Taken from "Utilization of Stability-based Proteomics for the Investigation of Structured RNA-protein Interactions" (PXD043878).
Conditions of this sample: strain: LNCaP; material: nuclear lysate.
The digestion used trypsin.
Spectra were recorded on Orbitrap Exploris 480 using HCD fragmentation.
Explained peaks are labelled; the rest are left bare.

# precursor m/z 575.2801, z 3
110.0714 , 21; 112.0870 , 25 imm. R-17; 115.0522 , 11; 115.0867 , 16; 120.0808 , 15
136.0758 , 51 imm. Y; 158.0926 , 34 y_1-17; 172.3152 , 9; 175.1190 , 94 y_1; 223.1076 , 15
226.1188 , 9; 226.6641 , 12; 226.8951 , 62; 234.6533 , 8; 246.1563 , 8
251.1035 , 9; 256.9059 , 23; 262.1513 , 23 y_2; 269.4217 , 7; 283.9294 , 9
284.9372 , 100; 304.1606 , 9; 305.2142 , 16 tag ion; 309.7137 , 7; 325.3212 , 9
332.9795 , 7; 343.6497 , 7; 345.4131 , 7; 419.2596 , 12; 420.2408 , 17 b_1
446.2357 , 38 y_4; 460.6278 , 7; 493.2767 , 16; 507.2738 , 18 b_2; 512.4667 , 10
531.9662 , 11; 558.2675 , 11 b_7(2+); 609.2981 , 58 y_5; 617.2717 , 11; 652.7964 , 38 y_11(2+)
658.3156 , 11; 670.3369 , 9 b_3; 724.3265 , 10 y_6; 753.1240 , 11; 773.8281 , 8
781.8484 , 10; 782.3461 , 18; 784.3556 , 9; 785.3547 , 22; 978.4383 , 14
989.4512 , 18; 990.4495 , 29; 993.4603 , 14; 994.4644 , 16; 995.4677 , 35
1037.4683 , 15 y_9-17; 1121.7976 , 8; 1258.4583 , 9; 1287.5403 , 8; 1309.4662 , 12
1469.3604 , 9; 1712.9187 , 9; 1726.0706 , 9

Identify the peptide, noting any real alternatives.
(+304.21)-DSYSSRDYPSSR 0.99

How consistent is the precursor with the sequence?
By calculation the m/z is 575.2784, which means an error of +2.9 ppm.